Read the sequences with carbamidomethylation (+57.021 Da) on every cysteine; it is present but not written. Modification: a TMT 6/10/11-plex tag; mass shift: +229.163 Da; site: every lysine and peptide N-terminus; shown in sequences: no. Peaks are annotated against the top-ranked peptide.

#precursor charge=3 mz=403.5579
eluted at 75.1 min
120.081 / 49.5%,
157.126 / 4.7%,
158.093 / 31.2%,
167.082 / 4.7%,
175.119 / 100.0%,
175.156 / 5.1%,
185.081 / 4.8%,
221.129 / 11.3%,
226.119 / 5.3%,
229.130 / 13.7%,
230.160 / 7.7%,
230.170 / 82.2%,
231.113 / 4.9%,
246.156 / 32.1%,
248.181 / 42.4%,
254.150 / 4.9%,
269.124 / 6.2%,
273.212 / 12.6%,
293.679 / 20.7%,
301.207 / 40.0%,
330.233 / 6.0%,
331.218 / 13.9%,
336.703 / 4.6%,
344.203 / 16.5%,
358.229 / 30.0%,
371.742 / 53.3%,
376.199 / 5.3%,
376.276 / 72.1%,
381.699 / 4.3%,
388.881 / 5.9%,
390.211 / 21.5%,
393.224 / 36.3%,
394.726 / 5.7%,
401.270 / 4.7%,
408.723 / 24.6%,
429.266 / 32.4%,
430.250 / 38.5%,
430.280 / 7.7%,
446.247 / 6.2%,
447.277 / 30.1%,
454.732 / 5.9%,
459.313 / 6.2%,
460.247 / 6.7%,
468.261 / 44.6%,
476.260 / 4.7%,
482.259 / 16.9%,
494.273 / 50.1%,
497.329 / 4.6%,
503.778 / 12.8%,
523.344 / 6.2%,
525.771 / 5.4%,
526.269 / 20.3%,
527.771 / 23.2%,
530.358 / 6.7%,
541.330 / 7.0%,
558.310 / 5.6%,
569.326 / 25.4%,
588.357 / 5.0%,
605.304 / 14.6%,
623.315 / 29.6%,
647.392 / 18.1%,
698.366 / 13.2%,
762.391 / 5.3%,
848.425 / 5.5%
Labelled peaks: 175.119 -> y1+, 230.170 -> intact tag, 494.273 -> y4+, 120.081 -> immonium F, 301.207 -> b1+, 430.250 -> b2+, 393.224 -> y3+, 246.156 -> y2+, 158.093 -> y1-NH3+, 623.315 -> y5+, 569.326 -> b3-NH3+, 408.723 -> b5++, 390.211 -> y6++, 293.679 -> b3++, 482.259 -> b6++, 605.304 -> y5-H2O+, 229.130 -> y2-NH3+, 698.366 -> b4-NH3+, 273.212 -> a1+, 454.732 -> y7++, 376.199 -> y3-NH3+, 762.391 -> y6-NH3+, 476.260 -> y4-H2O+, 381.699 -> y6-NH3++
Putative peptide: AERETFAR (0.99)
PTMs: only the fixed ones
Calculated mass: 1207.6512 Da
Intensity explained: 54%
Bonds covered: 7 of 7
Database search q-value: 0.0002
Species: Homo sapiens
Residues whose order the peaks leave open: none

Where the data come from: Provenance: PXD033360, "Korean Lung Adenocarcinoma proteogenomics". Sample source (organism): Homo sapiens. Experimental condition: material: lung tissue; clinical group: never-smoker lung adenocarcinoma without EGFR or ALK alteration; extract: tryptic peptides, high-pH reversed-phase fraction, global proteome; fraction: 16. Digestion was done with trypsin. Spectra from Q Exactive, fragmentation method HCD.